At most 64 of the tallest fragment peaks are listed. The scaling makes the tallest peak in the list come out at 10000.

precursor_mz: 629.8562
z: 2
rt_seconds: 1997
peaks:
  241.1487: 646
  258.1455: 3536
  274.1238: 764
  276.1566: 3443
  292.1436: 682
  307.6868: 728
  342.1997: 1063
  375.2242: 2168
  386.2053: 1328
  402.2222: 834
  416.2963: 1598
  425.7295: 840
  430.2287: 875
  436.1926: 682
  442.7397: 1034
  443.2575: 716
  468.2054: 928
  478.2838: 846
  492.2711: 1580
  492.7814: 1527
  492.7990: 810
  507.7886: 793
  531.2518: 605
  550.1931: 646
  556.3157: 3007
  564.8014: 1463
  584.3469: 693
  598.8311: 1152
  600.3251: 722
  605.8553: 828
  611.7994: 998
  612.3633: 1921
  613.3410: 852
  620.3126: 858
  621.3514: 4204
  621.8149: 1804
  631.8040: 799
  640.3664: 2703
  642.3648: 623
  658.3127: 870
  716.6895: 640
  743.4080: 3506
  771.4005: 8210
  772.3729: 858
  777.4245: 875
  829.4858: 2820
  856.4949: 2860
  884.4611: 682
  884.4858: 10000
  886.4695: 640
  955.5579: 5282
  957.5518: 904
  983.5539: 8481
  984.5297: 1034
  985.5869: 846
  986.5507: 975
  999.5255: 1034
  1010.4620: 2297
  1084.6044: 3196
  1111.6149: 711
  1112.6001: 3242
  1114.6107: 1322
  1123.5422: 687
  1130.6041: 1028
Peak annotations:
258.1455: y(2)-H2O
274.1238: b(2)
276.1566: y(2)
375.2242: y(3)
386.2053: b(6)^2+
402.2222: a(3)
430.2287: b(3)
442.7397: b(7)^2+
564.8014: y(9)-NH3^2+
612.3633: a(5)
621.3514: precursor-NH3^2+
640.3664: b(5)
743.4080: a(6)
771.4005: b(6)
829.4858: y(7)
856.4949: a(7)
884.4858: b(7)
955.5579: a(8)
983.5539: b(8)
985.5869: y(8)
1084.6044: a(9)
1112.6001: b(9)
Call: IC(+57.02)RPLMIVEK
Estimated confidence: 99%
PTMs: carbamidomethylation on C2
Formula: C55H99N15O14S2
Precursor mass error: +3.3 ppm
Intensity explained: 64%
Backbone bonds with an ion: 7 of 9
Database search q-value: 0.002
Neutral mass: 1257.698 Da

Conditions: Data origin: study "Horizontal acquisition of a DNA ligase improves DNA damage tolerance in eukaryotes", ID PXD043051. The sample was taken from Adineta vaga. Sample details: material: whole animal soluble protein extract. The proteins were cleaved with trypsin. Instrument | timsTOF Pro.